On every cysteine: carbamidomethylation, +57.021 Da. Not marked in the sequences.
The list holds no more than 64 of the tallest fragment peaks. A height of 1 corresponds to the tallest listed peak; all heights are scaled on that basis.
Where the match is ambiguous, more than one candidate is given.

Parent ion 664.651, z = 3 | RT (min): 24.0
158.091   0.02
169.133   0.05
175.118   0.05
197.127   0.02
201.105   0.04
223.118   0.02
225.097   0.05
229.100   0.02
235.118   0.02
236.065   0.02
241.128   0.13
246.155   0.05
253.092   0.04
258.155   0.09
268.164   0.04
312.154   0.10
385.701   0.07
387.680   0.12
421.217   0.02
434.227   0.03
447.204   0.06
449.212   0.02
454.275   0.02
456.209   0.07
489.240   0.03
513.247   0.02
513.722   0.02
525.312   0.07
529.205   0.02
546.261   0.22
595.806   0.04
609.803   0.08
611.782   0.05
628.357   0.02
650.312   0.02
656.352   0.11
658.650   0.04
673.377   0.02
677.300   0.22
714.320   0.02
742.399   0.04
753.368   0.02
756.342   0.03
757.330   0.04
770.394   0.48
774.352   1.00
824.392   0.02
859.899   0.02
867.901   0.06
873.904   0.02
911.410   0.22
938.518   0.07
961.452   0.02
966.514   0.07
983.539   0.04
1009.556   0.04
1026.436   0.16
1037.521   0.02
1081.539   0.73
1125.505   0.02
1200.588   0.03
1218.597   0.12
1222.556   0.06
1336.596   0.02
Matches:
* TRPVAMNPVDHPMGGGE[Methyl]GR | high
Explained intensity: 93%; Backbone bonds with an ion: 13 of 18; Protein: Large ribosomal subunit protein uL2 (rplB, A5FMZ7); Species: Flavobacterium johnsoniae; Measured neutral mass: 1990.931 Da
Ions assigned: 774.35 (y8), 1081.54 (b10), 770.39 (b7), 546.26 (y6), 677.30 (y7), 911.41 (y9), 1026.44 (y10), 241.13 (b2-NH3), 387.68 (y8 2+), 1218.60 (b11), 656.35 (b6), 312.15 (internal PVD), 258.16 (b2), 609.80 (b11 2+), 966.51 (b9), 525.31 (b5), 938.52 (a9), 385.70 (b7 2+), 456.21 (y9 2+), 447.20 (y9-H2O 2+), 1222.56 (y12), 867.90 (y17 2+), 611.78 (y12 2+), 175.12 (y1), 225.10 (internal DH-CO), 169.13 (internal PV-CO), 658.65 (precursor-H2O 3+), 253.09 (internal DH), 201.11 (internal PM-CO), 742.40 (a7), 757.33 (y8-NH3), 268.16 (internal PVA), 756.34 (y8-H2O), 434.23 (b8 2+), 489.24 (y5), 1200.59 (b11-H2O), 454.28 (b4), 753.37 (b7-NH3), 197.13 (internal PV), 1125.51 (y11), 229.10 (internal PM), 235.12 (internal HP), 513.25 (internal PVAMN), 158.09 (y1-NH3), 1336.60 (y13), 513.72 (y10 2+), 449.21 (internal PVDH), 628.36 (a6)

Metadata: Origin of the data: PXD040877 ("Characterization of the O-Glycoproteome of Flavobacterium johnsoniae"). The sample is from Flavobacterium johnsoniae UW101. Sample conditions: strain: UW101; material: soluble fraction; extract: SDS-PAGE gel bands, trypsin digest. Cleaved with trypsin. Spectra were acquired on Orbitrap Fusion Lumos.